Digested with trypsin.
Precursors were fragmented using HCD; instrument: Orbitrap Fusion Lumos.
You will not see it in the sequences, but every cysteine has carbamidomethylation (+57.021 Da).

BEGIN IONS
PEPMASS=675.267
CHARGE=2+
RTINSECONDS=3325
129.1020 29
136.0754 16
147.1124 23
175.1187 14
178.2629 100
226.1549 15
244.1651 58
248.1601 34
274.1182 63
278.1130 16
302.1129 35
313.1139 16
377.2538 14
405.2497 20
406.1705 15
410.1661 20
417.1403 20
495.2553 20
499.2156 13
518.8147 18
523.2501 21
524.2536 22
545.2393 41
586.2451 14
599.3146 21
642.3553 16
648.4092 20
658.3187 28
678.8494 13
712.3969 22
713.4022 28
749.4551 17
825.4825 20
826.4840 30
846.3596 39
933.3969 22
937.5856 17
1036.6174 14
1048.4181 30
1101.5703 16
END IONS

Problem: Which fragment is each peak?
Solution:
mz,ion
274.1182,a2
846.3596,y7
302.1129,b2
1048.4181,y9
933.3969,y8
417.1403,b3
136.0754,imm Y
586.2451,y5
499.2156,y4

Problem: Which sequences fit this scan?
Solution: DWDSPYSHDLD
Assignment confidence: 99%

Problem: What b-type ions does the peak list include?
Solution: b2 and b3.